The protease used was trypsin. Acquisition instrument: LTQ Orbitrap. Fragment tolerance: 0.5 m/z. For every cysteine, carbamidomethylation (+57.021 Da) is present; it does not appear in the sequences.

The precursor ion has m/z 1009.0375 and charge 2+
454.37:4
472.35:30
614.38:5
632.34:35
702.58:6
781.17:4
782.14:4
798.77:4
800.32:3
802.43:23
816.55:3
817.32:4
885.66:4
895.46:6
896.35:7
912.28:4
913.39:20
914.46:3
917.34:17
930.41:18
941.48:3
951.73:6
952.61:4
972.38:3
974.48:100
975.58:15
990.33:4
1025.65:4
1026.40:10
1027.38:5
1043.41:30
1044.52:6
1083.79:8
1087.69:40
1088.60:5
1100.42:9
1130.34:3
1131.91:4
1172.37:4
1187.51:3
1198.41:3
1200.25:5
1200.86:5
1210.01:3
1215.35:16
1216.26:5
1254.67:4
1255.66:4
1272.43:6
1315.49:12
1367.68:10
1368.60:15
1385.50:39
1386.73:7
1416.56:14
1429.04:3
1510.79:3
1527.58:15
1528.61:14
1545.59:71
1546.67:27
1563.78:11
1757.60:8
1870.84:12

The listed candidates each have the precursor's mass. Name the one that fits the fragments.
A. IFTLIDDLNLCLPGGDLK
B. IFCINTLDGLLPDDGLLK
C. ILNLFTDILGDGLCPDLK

ILNLFTDILGDGLCPDLK, option C.

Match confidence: 99%
Explained peaks:
| m/z | ion |
|---|---|
| 472.35 | y4 |
| 632.34 | y5 |
| 800.32 | b7-NH3 |
| 802.43 | y7 |
| 817.32 | b7 |
| 912.28 | b8-H2O |
| 913.39 | b8-NH3 |
| 914.46 | b8-NH3 isotope |
| 917.34 | y8 |
| 930.41 | b8 |
| 974.48 | y9 |
| 975.58 | y9 isotope |
| 1025.65 | b9-H2O |
| 1026.40 | b9-NH3 |
| 1027.38 | b9-NH3 isotope |
| 1043.41 | b9 |
| 1044.52 | b9 isotope |
| 1087.69 | y10 |
| 1088.60 | y10 isotope |
| 1100.42 | b10 |
| 1187.51 | a11 |
| 1198.41 | b11-NH3 |
| 1215.35 | b11 |
| 1216.26 | b11 isotope |
| 1254.67 | b12-H2O |
| 1272.43 | b12 |
| 1315.49 | y12 |
| 1367.68 | b13-H2O |
| 1368.60 | b13-NH3 |
| 1385.50 | b13 |
| 1416.56 | y13 |
| 1527.58 | b14-H2O |
| 1545.59 | b14 |
| 1546.67 | b14 isotope |
| 1563.78 | y14 |
| 1757.60 | b16 |
| 1870.84 | b17 |